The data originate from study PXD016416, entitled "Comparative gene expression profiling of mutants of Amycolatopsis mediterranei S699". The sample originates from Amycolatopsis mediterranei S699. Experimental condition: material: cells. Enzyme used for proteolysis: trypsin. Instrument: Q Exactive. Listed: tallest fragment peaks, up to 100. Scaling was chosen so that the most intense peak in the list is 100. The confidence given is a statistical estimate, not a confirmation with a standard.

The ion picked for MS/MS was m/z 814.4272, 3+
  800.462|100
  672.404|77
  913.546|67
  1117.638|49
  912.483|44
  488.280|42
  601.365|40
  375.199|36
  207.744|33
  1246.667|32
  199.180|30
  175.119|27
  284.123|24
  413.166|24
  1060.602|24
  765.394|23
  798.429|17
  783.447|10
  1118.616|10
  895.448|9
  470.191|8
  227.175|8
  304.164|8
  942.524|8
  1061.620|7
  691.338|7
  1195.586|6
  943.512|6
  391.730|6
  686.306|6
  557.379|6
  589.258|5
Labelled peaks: y1 +R (175.119), y2 +E (304.164), y3 +A (375.199), y4 +L (488.280), y5 +L (601.365), y6 +A (672.404), y7 +Q (800.462), y8 +L (913.546), y9 +F (1060.602), y10 +G (1117.638), y11 +E (1246.667), y14++ +PGE (765.394), b2 +LI (227.175), b7 (798.429), b8 +N (912.483), b11 +PGE (1195.586), b13++ +EG (691.338), y7-NH3 (783.447), y7-H2O++ (391.730), b8-NH3 (895.448), a2 (199.180), internal PGE (284.123), internal PGEE (413.166)
Best match: LIDKAEQNPGEEGFLQALLAER
Match confidence: confident, 99%
Theoretical neutral mass: 2440.2598 Da
Explained intensity: 89%
Bonds covered: 14 of 21
Protein's organism: Amycolatopsis mediterranei
Measured neutral mass: 2440.260 Da